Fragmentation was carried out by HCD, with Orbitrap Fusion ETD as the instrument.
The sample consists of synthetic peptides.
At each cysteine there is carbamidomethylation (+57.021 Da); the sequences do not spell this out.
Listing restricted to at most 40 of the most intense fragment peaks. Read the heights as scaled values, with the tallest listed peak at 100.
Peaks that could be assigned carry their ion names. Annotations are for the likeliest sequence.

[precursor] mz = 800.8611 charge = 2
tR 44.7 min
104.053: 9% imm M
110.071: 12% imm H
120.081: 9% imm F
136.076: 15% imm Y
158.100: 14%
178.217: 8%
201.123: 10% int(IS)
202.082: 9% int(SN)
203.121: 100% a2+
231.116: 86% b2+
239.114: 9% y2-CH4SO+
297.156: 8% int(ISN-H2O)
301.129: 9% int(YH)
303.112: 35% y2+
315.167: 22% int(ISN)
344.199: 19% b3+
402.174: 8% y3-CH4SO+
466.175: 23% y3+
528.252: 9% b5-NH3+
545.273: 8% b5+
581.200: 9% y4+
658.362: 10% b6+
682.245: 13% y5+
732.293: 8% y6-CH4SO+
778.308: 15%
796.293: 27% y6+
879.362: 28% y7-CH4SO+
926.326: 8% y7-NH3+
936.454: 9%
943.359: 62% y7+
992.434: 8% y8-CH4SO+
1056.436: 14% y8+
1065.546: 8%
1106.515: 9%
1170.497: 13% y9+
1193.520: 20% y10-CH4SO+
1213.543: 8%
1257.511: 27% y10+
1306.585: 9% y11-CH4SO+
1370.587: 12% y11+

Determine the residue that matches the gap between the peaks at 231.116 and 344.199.
Here the gap is 113.083, a match for leucine or isoleucine (L/I) with its residue mass of 113.084.

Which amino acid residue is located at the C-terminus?
The residue is methionine (M).

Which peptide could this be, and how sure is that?
MVISNIFNTDYHM(ox)
Conf.: 99%

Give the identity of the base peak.
The m/z 203.121 peak is a2+, meaning the first 2 residues (MV), charge 1+, minus CO.

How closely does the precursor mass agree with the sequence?
Against the calculated m/z of 800.8604, the error is +0.9 ppm.

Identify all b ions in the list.
b2, b3, b5 and b6.

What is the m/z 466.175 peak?
It is y3+ at m/z 466.175: the last 3 residues (YHM), charge 1+.